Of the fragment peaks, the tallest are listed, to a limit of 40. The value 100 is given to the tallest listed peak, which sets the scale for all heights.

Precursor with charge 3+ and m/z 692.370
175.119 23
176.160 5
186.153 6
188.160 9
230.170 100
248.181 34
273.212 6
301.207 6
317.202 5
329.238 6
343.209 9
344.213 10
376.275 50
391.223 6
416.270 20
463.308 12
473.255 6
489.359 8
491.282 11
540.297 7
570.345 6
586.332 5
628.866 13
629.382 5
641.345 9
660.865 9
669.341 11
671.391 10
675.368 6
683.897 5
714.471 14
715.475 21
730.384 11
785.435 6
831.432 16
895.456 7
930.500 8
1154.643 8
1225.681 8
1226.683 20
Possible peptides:
1) [TMT6plex]-SVPGTQSSTAVTGSPSGGIR [good, 90%]
Modified residues: a TMT 6/10/11-plex tag on the N-terminus; Formula: C83[13C]4H148N25[15N]O32; Bonds covered: 9 of 19
Assigned peaks:
- 175.119: y1
- 230.170: whole tag
- 317.202: b1
- 416.270: b2
- 570.345: b4
- 586.332: y6
- 671.391: b5
- 730.384: y8
- 831.432: y9
- 930.500: y10

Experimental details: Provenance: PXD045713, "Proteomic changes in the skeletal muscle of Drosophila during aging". The sample derives from Drosophila melanogaster. Sample conditions: run type: fraction series; strain: w1118; material: thorax (skeletal muscle), male; mixed conditions: age 1 week and 8 weeks; fraction: 15. The proteins were cleaved with trypsin. Data were collected with HCD fragmentation on Orbitrap Fusion.